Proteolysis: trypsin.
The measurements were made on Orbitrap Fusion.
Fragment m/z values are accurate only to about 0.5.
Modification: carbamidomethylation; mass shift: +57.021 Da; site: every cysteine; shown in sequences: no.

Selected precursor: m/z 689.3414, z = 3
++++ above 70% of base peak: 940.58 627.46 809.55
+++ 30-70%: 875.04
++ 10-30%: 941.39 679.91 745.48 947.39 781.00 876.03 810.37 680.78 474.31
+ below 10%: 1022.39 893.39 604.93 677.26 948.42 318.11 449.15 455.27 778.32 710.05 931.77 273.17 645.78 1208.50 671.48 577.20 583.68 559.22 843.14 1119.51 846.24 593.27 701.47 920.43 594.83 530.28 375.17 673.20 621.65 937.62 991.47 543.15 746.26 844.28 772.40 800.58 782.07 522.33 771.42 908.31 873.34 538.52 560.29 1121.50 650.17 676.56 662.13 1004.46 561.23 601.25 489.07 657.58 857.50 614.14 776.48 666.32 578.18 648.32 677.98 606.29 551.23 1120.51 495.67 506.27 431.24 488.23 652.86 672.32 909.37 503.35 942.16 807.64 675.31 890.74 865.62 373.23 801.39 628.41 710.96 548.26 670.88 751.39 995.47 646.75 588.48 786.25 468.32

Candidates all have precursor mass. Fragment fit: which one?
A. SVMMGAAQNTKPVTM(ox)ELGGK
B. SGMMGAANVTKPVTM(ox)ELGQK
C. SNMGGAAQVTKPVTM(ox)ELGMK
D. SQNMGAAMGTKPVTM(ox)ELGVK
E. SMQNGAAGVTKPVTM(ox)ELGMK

A, that is, SVMMGAAQNTKPVTM(ox)ELGGK. The matched b and y ions number 26 for A, 3 for B, 7 for C, 3 for D and 6 for E.

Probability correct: 0.99
Peaks accounted for:
| m/z | ion |
|---|---|
| 940.58 | y18++ |
| 627.46 | y18+++ |
| 809.55 | y16++ |
| 875.04 | y17++ |
| 745.48 | y14++ |
| 947.39 | y9 |
| 781.00 | y15++ |
| 474.31 | y9++ |
| 948.42 | y9 isotope |
| 318.11 | b3 |
| 449.15 | b4 |
| 645.78 | y12++ |
| 577.20 | b6 |
| 559.22 | b6-H2O |
| 1119.51 | b11 |
| 991.47 | b10 |
| 578.18 | b6 isotope |
| 648.32 | b7 |
| 1120.51 | b11 isotope |
| 506.27 | b5 |